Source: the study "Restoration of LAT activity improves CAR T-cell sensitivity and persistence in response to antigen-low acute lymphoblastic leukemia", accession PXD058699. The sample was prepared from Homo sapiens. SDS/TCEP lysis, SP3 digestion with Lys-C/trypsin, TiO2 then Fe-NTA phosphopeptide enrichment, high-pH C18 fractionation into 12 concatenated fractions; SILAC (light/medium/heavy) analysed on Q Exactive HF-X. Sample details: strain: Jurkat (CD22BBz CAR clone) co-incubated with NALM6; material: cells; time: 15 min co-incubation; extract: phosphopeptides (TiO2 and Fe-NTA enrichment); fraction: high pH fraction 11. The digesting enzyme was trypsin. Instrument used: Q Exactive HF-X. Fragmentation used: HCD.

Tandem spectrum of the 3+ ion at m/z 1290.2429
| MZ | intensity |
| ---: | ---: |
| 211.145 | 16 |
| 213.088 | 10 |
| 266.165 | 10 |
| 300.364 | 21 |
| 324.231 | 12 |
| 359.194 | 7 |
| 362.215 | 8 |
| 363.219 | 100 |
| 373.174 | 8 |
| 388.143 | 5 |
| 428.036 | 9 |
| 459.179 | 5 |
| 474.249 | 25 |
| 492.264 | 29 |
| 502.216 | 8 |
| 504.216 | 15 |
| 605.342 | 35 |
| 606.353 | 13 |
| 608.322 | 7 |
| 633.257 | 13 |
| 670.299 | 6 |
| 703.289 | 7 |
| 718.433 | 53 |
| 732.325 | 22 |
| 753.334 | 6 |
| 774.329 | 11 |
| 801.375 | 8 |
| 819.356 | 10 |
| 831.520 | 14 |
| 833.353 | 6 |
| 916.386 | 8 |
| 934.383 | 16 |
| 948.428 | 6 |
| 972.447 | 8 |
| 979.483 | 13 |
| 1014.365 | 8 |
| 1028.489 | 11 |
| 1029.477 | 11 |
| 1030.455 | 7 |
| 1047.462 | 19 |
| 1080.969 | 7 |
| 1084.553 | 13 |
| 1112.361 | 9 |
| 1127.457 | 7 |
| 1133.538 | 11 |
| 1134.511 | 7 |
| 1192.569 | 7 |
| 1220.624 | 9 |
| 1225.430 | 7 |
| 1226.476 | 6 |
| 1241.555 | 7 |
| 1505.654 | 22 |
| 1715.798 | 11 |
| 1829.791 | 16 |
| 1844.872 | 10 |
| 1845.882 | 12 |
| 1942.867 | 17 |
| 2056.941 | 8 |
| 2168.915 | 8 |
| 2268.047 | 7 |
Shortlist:
- MDTGVEVSDIGSQDAPIILS[+79.9663]DS[+79.9663]EEEEMIILEPDK[+4.0251] [99%]
Mods: phosphorylation on S20, phosphorylation on S22 and a SILAC label on K34; Formula: C156H252[2H]4N36O69P2S2; Calculated monoisotopic mass: 3867.6798 Da; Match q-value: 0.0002; Order not shown by the fragments: M1-V5, G11-A15, P16-I17, I18-E24, E25-M27, D33-K34
Annotated peaks: 211.145 = internal PI, 213.088 = internal PD, 266.165 = y2, 324.231 = internal PII, 363.219 = y3, 373.174 = internal DTGV, 474.249 = y4-H2O, 492.264 = y4, 504.216 = b5, 605.342 = y5, 633.257 = b6, 718.433 = y6, 732.325 = b7, 819.356 = b8, 831.520 = y7, 916.386 = b9-H2O, 934.383 = b9, 1028.489 = y17-H3PO4++, 1047.462 = b10, 1133.538 = y19-H3PO4++, 1220.624 = y10, 1505.654 = b15, 1715.798 = b17, 1829.791 = y15-H3PO4, 1942.867 = y16-H3PO4